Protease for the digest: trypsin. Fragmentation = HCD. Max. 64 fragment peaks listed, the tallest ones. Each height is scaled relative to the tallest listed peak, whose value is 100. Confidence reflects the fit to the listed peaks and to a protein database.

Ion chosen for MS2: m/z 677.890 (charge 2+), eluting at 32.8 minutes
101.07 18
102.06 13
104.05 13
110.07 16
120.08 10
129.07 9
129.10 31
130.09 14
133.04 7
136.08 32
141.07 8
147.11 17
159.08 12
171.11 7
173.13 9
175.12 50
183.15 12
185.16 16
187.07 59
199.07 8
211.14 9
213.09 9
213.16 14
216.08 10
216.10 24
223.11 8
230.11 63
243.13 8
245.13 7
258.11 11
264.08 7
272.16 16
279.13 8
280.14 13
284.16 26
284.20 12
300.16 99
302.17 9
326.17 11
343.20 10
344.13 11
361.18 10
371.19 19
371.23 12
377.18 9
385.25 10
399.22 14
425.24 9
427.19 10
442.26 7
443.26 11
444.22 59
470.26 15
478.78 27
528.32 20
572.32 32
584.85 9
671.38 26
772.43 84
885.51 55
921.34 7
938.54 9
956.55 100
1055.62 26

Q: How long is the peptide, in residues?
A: 13 residues.

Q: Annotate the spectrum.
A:
175.12 → y1 +R
444.22 → y4 +PGD
572.32 → y5 +K
671.38 → y6 +V
772.43 → y7 +T
885.51 → y8 +L
443.26 → y8²⁺
956.55 → y9 +A
478.78 → y9²⁺
1055.62 → y10 +V
528.32 → y10²⁺
584.85 → y11²⁺ +L
187.07 → b2 +GE
300.16 → b3 +L
399.22 → b4 +V
470.26 → b5 +A
427.19 → y4-NH3
938.54 → y9-H2O
159.08 → a2
272.16 → a3
371.23 → a4
442.26 → a5
171.11 → internal VA
185.16 → internal LV-CO
213.16 → internal LV
243.13 → internal EL
284.20 → internal LVA
102.06 → imm. E

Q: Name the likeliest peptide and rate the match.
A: GELVALTVKPGDR
Posterior probability: 99%

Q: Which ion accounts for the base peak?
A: That's y9 at m/z 956.55, in other words the last 9 residues (ALTVKPGDR), charge 1+.

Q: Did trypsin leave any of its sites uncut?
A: None.

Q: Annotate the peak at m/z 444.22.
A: Peak at m/z 444.22, assigned y4: the last 4 residues (PGDR), charge 1+.